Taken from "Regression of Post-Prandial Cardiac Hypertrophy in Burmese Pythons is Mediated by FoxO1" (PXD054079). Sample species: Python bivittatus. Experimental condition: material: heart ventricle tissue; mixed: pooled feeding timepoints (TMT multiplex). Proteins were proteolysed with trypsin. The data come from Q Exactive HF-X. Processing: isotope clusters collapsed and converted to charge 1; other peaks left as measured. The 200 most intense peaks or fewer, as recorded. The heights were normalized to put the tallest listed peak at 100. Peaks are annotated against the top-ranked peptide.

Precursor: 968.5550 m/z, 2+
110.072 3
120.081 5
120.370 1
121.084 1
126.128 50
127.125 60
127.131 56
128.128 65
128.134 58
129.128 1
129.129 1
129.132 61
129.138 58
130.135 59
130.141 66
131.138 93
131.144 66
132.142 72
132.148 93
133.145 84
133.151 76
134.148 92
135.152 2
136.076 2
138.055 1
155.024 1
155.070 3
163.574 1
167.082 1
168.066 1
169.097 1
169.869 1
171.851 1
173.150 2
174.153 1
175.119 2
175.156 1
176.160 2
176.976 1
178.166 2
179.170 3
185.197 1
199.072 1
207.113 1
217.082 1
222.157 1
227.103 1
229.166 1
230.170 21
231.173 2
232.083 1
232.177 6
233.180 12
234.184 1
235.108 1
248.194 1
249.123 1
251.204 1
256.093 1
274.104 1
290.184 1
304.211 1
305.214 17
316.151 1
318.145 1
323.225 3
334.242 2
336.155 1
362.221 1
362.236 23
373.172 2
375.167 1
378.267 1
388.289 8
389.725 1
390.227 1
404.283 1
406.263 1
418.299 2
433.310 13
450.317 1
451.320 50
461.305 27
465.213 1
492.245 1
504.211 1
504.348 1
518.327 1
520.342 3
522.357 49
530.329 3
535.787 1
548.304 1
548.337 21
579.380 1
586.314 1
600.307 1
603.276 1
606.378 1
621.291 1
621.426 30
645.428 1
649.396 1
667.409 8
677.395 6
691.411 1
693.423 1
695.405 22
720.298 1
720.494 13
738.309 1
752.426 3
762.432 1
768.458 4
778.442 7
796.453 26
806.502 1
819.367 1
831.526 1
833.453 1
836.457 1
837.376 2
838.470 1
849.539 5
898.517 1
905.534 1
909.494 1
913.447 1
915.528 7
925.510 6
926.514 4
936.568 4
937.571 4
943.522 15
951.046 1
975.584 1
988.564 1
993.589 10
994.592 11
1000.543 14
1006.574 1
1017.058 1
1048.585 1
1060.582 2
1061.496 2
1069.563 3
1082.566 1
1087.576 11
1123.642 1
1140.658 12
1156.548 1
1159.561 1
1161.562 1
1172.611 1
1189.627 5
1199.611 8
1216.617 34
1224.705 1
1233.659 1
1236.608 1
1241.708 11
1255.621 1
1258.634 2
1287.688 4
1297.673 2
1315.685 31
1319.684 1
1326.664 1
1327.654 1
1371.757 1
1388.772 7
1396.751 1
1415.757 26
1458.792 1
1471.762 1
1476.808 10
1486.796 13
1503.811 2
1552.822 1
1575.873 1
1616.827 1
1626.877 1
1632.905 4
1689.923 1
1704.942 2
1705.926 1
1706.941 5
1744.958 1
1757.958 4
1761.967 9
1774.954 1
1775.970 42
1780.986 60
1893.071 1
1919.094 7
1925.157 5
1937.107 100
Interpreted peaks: 451.320 [y1 +K[TMTpro]]; 522.357 [y2 +A]; 621.426 [y3 +V]; 720.494 [y4 +V]; 849.539 [y5 +E]; 936.568 [y6 +S]; 993.589 [y7 +G]; 1140.658 [y8 +F]; 1241.708 [y9 +T]; 1388.772 [y10 +F]; 362.236 [b1 +[TMTpro]-G]; 461.305 [b2 +V]; 548.337 [b3 +S]; 695.405 [b4 +F]; 796.453 [b5 +T]; 943.522 [b6 +F]; 1000.543 [b7 +G]; 1087.576 [b8 +S]; 1216.617 [b9 +E]; 1315.685 [b10 +V]; 504.348 [y2-H2O]; 831.526 [y5-H2O]; 975.584 [y7-H2O]; 1123.642 [y8-NH3]; 1371.757 [y10-NH3]; 1458.792 [y11-NH3]; 530.329 [b3-H2O]; 677.395 [b4-H2O]; 778.442 [b5-H2O]; 925.510 [b6-H2O]; 1069.563 [b8-H2O]; 1297.673 [b10-H2O]; 1396.751 [b11-H2O]; 334.242 [a1]; 433.310 [a2]; 520.342 [a3]; 667.409 [a4]; 768.458 [a5]; 915.528 [a6]; 1287.688 [a10]; 199.072 [internal SE-H2O]; 207.113 [internal SF-CO]; 217.082 [internal SE]; 235.108 [internal SF]; 249.123 [internal FT]; 256.093 [internal GSE-H2O]; 274.104 [internal GSE]; 316.151 [internal SEV]; 318.145 [internal SFT-H2O]; 336.155 [internal SFT]; 373.172 [internal GSEV]; 120.081 [Imm-F]; 305.214 [intact tag]; 126.128 [reporter ion]; 127.125 [reporter ion]; 127.131 [reporter ion]; 128.128 [reporter ion]; 128.134 [reporter ion]; 129.128 [reporter ion]; 129.129 [reporter ion]; 129.132 [reporter ion]; 129.138 [reporter ion]; 130.135 [reporter ion]; 130.141 [reporter ion]; 131.138 [reporter ion]; 131.144 [reporter ion]; 132.142 [reporter ion]; 132.148 [reporter ion]; 133.145 [reporter ion]; 133.151 [reporter ion]; 134.148 [reporter ion]; 135.152 [reporter ion]; 121.084 [Imm-F isotope]; 926.514 [b6-H2O isotope]; 937.571 [y6 isotope]; 994.592 [y7 isotope]
Ranking: {"[TMTpro]-GVSFTFGSEVVAK[TMTpro]": 0.99}
Theoretical neutral mass: 1935.0963 Da
Bond coverage: 12 of 12
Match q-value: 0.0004
Observed mass: 1935.095 Da
Order taken from the database: none